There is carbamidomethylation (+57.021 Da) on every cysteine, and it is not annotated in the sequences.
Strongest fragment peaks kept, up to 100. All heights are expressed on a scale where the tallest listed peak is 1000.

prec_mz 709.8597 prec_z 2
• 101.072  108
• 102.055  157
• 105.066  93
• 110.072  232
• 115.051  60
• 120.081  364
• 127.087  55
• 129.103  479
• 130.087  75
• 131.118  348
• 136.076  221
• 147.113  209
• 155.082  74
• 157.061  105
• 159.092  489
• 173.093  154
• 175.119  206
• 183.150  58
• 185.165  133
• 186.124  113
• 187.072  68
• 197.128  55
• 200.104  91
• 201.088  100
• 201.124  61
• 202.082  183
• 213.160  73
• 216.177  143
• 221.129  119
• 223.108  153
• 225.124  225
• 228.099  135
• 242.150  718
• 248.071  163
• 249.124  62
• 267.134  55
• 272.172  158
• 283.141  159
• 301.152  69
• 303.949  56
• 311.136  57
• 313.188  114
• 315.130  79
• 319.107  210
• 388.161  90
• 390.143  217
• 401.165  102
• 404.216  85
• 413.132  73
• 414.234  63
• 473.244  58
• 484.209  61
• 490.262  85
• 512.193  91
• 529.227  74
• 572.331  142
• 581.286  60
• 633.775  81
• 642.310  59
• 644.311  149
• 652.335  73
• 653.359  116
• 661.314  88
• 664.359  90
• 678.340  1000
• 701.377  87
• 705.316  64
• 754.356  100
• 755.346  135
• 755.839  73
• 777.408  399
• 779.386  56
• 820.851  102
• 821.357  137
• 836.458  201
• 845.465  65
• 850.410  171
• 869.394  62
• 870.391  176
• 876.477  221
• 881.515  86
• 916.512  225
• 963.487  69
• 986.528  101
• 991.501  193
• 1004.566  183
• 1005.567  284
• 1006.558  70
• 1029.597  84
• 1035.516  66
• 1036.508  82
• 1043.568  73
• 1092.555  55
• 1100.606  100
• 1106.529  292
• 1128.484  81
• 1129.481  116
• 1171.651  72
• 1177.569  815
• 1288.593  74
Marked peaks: y1 +R at 175.119, y4 +CFV at 581.286, y5 +P at 678.340, y6 +V at 777.408, y7 +V at 876.477, y8 +D at 991.501, y9 +D at 1106.529, y10 +A at 1177.569, b2 +IQ at 242.150, b3 +A at 313.188, b6 +DDV at 642.310, y5-NH3 at 661.314, y11-NH3 at 1288.593, y11-H2O^2 at 644.311, b2-NH3 at 225.124, int(QAD) at 315.130, int(ADDV) at 401.165, imm Q at 101.072, imm F at 120.081
Top hit: IQADDVVPCFVR - 99%
PTMs: only the fixed ones; Precursor error: +1.7 ppm; Bond coverage: 8 of 11; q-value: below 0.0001; Neutral mass: 1417.705 Da; Order not fixed by the main ion series: I1-Q2, C9-V11

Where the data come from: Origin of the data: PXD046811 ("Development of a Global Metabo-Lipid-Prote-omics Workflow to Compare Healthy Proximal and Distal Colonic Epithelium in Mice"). The sample was taken from Mus musculus. Experimental condition: genotype: wild type; health: healthy. Digestion protease: trypsin. The instrument in this experiment was Q Exactive HF-X; ions were fragmented by HCD.